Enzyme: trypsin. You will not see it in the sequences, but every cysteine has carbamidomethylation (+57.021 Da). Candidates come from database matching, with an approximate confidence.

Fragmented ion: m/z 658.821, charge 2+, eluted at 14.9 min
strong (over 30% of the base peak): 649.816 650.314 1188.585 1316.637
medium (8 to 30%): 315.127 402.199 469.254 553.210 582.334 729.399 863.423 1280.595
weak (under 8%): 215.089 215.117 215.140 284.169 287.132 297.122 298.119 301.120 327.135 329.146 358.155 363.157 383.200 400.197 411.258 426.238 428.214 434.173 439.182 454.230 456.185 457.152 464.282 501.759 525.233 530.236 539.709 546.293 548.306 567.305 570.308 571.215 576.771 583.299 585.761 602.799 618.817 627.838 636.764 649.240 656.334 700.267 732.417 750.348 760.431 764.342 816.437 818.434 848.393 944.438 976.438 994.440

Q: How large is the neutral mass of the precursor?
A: Result 1315.627 Da; calc: (m/z − 1.00728) × 2.

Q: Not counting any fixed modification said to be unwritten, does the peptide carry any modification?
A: No, none to report.

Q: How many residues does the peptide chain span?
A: Number of residues: 11.

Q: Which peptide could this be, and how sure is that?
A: QGEWSFIGQHK, probability 99%

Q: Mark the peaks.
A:
284.169 y2
469.254 y4
582.334 y5
729.399 y6
816.437 y7
501.759 y8++
1188.585 y10
315.127 b3
848.393 b7
585.761 b10++
297.122 b3-H2O
571.215 b5-NH3
576.771 b10-H2O++
287.132 a3
649.816 parent-H2O++
650.314 parent-NH3++
1316.637 parent

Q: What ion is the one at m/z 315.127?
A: The peak at m/z 315.127 is the ion b3, which here means the first 3 residues (QGE), charge 1+.

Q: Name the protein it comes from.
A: Protein ERP3 (ERP3, Q12403), residues 85 to 95.

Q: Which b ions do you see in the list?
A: b3, b7 and b10.

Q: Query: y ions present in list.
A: y2, y4, y5, y6, y7, y8 and y10.